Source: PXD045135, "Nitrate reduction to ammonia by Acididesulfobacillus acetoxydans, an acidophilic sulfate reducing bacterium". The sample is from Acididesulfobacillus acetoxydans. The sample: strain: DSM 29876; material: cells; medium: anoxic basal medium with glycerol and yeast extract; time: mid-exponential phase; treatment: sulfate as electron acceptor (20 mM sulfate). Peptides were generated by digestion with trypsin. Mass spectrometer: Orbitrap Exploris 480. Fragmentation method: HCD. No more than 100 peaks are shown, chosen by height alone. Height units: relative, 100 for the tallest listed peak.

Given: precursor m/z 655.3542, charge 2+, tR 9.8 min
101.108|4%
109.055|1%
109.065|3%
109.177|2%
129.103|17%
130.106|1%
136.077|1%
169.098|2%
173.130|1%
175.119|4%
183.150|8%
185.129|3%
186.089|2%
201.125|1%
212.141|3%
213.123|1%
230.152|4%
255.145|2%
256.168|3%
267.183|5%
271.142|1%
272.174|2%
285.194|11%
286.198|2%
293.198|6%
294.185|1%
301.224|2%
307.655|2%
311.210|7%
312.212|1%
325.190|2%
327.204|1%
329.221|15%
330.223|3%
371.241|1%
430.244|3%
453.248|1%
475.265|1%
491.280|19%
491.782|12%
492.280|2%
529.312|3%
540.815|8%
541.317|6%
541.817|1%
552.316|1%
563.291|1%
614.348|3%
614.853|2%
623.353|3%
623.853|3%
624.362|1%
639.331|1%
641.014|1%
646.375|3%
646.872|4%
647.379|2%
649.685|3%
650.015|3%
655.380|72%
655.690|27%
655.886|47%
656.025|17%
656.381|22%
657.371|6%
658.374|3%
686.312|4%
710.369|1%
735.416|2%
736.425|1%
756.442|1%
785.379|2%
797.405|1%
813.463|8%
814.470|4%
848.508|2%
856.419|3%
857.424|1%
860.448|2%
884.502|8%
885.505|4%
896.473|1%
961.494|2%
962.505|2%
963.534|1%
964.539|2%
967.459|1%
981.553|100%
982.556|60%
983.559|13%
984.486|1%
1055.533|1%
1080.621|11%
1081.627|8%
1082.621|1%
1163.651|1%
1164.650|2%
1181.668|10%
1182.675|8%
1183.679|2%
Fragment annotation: 175.119 is y1 +R; 475.265 is y4 +KGD; 735.416 is y6 +FL; 848.508 is y7 +L; 963.534 is b8; 623.353 is precursor-CH4SO++; 101.108 is imm(K); 623.853 is precursor-CH4SO++ isotope; 736.425 is y6 isotope
Rank 1: EGM(+15.99)KLFLKGDR - very likely, 90%
Mods: oxidation on M3
Molecular formula: C57H96N16O17S
Precursor error: +6.0 ppm
Bond coverage: 5 of 10
Protein match: Small ribosomal subunit protein uS4 (rpsD, A0A8S0XVB0)
Location: 15-25
Species: Acididesulfobacillus acetoxydans
Measured neutral mass: 1308.694 Da
Order not shown by the fragments: E1-K4, F6-L7, G9-D10
Likely also present: KTVPAGVQVSAPR [z=2] - 230.152 is b2; 272.174 is y2; 329.221 is b3; 430.244 is y4; 529.312 is y5; 657.371 is y6; 756.442 is y7; 813.463 is y8; 884.502 is y9; 981.553 is y10; 1080.621 is y11; 1181.668 is y12